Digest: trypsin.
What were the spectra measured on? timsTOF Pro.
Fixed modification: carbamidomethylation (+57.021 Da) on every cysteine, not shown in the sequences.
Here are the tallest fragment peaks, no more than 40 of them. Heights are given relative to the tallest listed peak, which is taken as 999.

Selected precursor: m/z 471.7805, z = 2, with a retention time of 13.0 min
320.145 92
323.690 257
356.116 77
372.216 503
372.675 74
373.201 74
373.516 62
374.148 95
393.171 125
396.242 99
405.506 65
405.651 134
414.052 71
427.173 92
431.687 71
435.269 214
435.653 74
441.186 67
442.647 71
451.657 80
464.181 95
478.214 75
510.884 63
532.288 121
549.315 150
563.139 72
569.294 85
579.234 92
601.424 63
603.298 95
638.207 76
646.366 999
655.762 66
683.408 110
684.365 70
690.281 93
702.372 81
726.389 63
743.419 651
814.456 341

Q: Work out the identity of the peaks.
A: [(435.269, "y3"), (549.315, "y4"), (646.366, "y5"), (323.690, "y5++"), (743.419, "y6"), (372.216, "y6++"), (814.456, "y7"), (532.288, "y4-NH3"), (726.389, "y6-NH3")]

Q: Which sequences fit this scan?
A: KAPPNLFR
Confidence in the match: 99%